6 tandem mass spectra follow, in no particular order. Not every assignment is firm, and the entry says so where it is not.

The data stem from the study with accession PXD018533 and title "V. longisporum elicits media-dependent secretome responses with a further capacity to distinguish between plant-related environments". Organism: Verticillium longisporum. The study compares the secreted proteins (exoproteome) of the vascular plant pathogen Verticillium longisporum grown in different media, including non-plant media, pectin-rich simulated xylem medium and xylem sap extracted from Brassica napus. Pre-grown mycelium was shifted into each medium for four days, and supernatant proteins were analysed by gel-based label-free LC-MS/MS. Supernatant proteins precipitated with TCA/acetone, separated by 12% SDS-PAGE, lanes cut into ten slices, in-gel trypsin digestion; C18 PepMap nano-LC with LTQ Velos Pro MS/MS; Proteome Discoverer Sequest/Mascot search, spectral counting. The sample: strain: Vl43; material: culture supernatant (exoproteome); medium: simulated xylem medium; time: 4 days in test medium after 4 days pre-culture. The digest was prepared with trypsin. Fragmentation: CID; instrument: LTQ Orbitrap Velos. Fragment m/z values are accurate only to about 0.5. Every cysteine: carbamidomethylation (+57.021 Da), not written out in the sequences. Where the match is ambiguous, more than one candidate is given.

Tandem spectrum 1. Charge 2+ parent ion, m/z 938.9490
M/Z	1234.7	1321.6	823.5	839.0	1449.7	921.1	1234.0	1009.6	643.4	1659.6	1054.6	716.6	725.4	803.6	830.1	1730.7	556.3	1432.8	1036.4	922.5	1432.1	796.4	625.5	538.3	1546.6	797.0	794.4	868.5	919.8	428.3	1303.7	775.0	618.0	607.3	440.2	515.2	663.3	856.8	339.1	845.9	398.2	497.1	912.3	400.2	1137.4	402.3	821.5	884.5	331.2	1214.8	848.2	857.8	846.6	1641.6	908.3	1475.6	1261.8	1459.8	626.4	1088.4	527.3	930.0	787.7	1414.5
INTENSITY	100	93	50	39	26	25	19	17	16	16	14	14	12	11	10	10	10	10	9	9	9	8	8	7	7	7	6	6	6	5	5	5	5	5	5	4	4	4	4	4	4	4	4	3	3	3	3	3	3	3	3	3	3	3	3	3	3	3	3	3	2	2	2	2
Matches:
  AEAGVQSPQSVCCTALAK, very strong, 99%
Modifications: only the fixed ones
Explained intensity: 77%
Backbone bonds with an ion: 15 of 17
Order not fixed by the main ion series: A1-E2, C13-T14
Interpreted peaks: y3 at 331.2, a5 at 400.2, y4 at 402.3, b5 at 428.3, b6-H2O at 538.3, b6 at 556.3, y11 2+ at 618.0, b7-H2O at 625.5, b7 at 643.4, y6 at 663.3, y13-H2O 2+ at 716.6, y13 2+ at 725.4, y14 2+ at 775.0, y15 2+ at 803.6, y7 at 823.5, y16-H2O 2+ at 830.1, y16 2+ at 839.0, b9 at 868.5, y8 at 922.5, p-H2O 2+ at 930.0, y9 at 1009.6, b11-H2O at 1036.4, b11 at 1054.6, y10 at 1137.4, y11 at 1234.7, y12-H2O at 1303.7, y12 at 1321.6, y13-NH3 at 1432.8, y13 at 1449.7, b14 at 1475.6, b15 at 1546.6, b16 at 1659.6, b17 at 1730.7

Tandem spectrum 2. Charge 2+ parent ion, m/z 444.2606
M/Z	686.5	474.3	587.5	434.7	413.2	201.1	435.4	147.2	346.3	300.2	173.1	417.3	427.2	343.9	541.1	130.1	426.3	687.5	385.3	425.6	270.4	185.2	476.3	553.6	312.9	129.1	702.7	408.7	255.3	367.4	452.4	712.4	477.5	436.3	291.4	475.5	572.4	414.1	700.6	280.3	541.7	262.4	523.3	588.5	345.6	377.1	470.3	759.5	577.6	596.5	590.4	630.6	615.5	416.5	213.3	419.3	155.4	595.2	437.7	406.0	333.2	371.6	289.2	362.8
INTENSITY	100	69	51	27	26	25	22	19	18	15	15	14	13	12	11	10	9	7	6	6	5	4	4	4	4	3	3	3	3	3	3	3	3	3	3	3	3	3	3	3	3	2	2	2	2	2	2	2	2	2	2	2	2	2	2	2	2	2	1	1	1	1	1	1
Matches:
  TVVIGAGNR via the M+1 peak, very strong, 99%
Modifications: none
Explained intensity: 68%
Backbone bonds with an ion: 6 of 8
Order not fixed by the main ion series: T1-V2, G7-N8
Interpreted peaks: a2 at 173.1, b2 at 201.1, b3 at 300.2, y7 2+ at 343.9, y3 at 346.3, b4 at 413.2, b4 M+1 at 414.1, y4 at 417.3, p-H2O 2+ at 434.7, b5-H2O at 452.4, b5 at 470.3, y5 at 474.3, y5 M+1 at 475.5, b6-H2O at 523.3, y6 at 587.5, y6 M+1 at 588.5, y7 at 686.5, y7 M+1 at 687.5, b8 at 712.4

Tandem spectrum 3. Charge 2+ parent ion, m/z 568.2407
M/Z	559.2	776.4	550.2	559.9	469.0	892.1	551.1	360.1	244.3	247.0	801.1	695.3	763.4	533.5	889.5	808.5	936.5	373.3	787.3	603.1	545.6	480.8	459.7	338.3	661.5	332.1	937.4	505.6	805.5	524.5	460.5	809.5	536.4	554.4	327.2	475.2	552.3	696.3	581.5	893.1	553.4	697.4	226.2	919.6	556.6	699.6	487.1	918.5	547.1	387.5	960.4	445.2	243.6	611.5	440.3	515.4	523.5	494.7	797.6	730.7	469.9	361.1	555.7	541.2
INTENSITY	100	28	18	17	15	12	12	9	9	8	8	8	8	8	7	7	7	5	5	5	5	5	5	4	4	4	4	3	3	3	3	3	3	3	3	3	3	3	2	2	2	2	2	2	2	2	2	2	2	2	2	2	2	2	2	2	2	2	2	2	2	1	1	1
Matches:
  [Formyl]-M[Oxidation]ALDQCEPK, strong, 90%
Modifications: formylation on the N-terminus and oxidation on M1
Explained intensity: 51%
Backbone bonds with an ion: 6 of 8
Order not fixed by the main ion series: Q5-C6, P8-K9
Interpreted peaks: y2-H2O at 226.2, y2 at 244.3, b2 at 247.0, a3 at 332.1, b3 at 360.1, b3 M+1 at 361.1, y3 at 373.3, b4 at 475.2, y8 2+ at 480.8, p-H2O 2+ at 559.2, y5 at 661.5, b6 at 763.4, y6 at 776.4, y7 at 889.5, b7 at 892.1, b7 M+1 at 893.1

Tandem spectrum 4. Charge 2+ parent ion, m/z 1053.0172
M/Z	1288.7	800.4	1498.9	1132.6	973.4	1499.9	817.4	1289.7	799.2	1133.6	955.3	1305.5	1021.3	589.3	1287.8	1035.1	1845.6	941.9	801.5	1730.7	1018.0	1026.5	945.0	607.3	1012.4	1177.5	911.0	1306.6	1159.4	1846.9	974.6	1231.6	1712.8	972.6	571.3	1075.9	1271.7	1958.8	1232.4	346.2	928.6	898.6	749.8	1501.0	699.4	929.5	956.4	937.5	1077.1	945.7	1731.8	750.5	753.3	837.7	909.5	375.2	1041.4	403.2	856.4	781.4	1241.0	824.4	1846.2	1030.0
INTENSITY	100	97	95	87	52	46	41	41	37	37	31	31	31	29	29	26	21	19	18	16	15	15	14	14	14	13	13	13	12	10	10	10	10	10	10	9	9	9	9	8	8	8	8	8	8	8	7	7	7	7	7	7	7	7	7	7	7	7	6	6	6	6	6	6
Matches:
  Q[Deamidated]SM[Oxidation]GGEPIGVGFQPTNIDIK, very strong, 99%
Modifications: deamidation on Q1 and oxidation on M3
Explained intensity: 76%
Backbone bonds with an ion: 10 of 19
Order not fixed by the main ion series: Q1-S2, M3-E6, P7-I8, G11-F12, P14-I17
Interpreted peaks: b3-H2O at 346.2, y3 at 375.2, b4-H2O at 403.2, b6-H2O at 589.3, b6 at 607.3, y14 2+ at 749.8, b8-H2O at 799.2, y7 at 800.4, y7 M+1 at 801.5, b8 at 817.4, b9-H2O at 856.4, y8 at 928.6, y18 2+ at 945.0, b10-H2O at 955.3, b10 at 973.4, b10 M+1 at 974.6, b11-H2O at 1012.4, y10 at 1132.6, y10 M+1 at 1133.6, b12-H2O at 1159.4, b12 at 1177.5, y11 at 1231.6, y11 M+1 at 1232.4, y12-NH3 at 1271.7, y12 at 1288.7, y12 M+1 at 1289.7, b13 at 1305.5, b13 M+1 at 1306.6, y14 at 1498.9, y14 M+1 at 1499.9, b17-H2O at 1712.8, b17 at 1730.7, b17 M+1 at 1731.8, b18 at 1845.6, b19 at 1958.8

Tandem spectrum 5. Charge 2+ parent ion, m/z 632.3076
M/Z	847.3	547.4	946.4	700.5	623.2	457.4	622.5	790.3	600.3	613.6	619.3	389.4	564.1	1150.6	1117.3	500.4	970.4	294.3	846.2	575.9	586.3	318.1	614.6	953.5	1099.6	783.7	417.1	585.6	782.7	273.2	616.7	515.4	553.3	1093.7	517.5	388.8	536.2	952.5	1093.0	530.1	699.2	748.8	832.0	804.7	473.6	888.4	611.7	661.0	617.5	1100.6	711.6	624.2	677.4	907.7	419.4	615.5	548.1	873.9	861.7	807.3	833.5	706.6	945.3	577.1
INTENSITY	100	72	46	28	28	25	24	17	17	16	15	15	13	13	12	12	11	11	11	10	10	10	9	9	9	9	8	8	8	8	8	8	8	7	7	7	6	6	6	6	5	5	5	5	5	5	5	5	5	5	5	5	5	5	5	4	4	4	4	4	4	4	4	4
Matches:
  LGFVM[Oxidation]NQ[Deamidated]YFK, moderate, 75%
  LGFVM[Oxidation]N[Deamidated]QYFK, very weak, 20%
Interpreted peaks under the best match: y2 at 294.3, b3 at 318.1, b4 at 417.1, y3 at 457.4, a5 at 536.2, y8 2+ at 547.4, b5 at 564.1, y9 2+ at 575.9, y4 at 586.3, p-H2O 2+ at 623.2, y5 at 700.5, b7-NH3 at 790.3, b7 at 807.3, y6 at 847.3, y7 at 946.4, b8-H2O at 952.5, b8-NH3 at 953.5, b8 at 970.4, b9-H2O at 1099.6, b9-H2O M+1 at 1100.6, b9 at 1117.3, y9 at 1150.6

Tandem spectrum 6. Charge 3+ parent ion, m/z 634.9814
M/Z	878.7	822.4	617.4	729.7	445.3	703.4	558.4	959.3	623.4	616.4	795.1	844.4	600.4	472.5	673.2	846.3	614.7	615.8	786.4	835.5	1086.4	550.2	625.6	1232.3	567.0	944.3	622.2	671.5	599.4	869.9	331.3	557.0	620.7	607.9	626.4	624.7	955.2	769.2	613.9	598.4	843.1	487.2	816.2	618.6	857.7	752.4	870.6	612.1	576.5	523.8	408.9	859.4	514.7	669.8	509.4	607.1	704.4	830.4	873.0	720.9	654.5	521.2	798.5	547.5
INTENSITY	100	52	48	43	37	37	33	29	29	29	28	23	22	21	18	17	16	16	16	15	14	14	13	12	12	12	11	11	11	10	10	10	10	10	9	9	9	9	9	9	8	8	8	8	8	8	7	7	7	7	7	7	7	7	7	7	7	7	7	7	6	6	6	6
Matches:
  ASE[Methyl]NAEDDISADLLNAIK, moderate, 70%
  ASENAE[Methyl]DDISADLLNAIK, very weak, 15%
  other, very weak, 15%
Interpreted peaks under the best match: y3 at 331.3, y4 at 445.3, b5 at 487.2, b10-H2O 2+ at 514.7, b10 2+ at 523.8, b11-H2O 2+ at 550.2, y5 at 558.4, b12-H2O 2+ at 607.9, y6-NH3 at 654.5, y6 at 671.5, b13 2+ at 673.2, b14-H2O 2+ at 720.9, b14 2+ at 729.7, y7 at 786.4, b16 2+ at 822.4, b8 at 846.3, b17-H2O 2+ at 869.9, y16 2+ at 873.0, b17 2+ at 878.7, y9 at 944.3, b9 at 959.3